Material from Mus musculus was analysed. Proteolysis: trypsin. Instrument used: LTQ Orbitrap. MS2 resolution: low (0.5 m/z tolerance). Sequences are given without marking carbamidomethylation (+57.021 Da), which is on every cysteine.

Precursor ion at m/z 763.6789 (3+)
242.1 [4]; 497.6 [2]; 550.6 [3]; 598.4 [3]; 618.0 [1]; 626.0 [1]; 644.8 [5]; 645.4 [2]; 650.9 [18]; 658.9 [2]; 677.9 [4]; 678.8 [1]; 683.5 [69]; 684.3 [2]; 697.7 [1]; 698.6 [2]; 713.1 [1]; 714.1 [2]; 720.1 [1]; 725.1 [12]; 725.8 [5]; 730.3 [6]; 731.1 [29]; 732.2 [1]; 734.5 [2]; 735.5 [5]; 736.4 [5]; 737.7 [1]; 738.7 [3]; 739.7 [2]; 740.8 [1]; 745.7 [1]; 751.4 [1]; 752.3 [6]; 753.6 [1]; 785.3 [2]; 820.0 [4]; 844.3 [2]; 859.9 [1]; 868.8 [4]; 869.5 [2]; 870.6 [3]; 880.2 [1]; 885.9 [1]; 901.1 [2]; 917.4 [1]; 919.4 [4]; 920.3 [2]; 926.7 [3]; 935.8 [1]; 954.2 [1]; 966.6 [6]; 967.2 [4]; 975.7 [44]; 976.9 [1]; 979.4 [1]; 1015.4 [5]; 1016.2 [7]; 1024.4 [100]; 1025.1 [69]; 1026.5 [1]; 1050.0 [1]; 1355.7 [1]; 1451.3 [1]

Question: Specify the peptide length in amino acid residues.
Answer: Length: 19 residues.

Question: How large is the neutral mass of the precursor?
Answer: By the relation M = (m/z − 1.00728) × 3, M is 2288.015 Da.

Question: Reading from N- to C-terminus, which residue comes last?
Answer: Arginine, written R.

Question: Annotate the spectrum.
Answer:
y5: 598.4
y14++: 868.8
y15++: 919.4
y17++: 1024.4
y17+++: 683.5
b2: 242.1
y14-H3PO4++: 820.0
y15-H3PO4++: 870.6
y17-H2O++: 1015.4
y16+++ or y17-H3PO4+++: 650.9
y16++ or y17-H3PO4++: 975.7
p-H3PO4+++: 731.1

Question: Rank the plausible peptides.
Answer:
  LQPLTS[Phospho]VDS[Phospho]DNDFVTPKPR 90%
  LQPLTS[Phospho]VDSDNDFVT[Phospho]PKPR 5%

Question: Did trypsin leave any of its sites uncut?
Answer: None present.